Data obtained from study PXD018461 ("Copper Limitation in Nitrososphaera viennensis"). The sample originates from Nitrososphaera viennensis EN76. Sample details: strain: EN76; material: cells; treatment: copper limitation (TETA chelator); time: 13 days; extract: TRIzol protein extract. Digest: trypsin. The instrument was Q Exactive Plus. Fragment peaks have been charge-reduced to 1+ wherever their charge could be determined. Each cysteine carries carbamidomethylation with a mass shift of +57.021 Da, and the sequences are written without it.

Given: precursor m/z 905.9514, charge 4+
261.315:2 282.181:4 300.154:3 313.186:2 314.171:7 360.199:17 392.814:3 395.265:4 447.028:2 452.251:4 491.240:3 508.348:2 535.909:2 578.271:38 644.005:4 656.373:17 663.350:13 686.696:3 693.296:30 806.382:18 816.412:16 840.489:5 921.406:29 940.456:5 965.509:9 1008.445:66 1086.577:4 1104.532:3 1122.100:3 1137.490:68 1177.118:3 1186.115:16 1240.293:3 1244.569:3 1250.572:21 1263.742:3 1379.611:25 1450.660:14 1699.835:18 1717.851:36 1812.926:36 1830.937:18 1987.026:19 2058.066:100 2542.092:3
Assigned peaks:
360.20 → y3
491.24 → y4
578.27 → y5
693.30 → y6
806.38 → y7
921.41 → y8
1008.45 → y9
1137.49 → y10
1250.57 → y11
1379.61 → y12
1450.66 → y13
1717.85 → b17
1830.94 → b18
965.51 → b19^2
644.01 → b19^3
1987.03 → b20
2058.07 → b21
686.70 → b21^3
1186.12 → b24^2
1699.84 → b17-18
1812.93 → b18-18
1177.12 → b24-18^2
300.15 → AVE internal
313.19 → GALA internal
314.17 → LAE internal
Putative IDs: {"GHDKPVATLTSHSAVESIVGALAELESDIDSMNAR": "90%"}
Modified residues: none
Share of listed intensity explained: 86%
Backbone bonds with an ion: 16 of 34
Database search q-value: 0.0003
Source protein: Uncharacterized protein (NVIE_018270, A0A060HSE2)
Observed mass: 3619.776 Da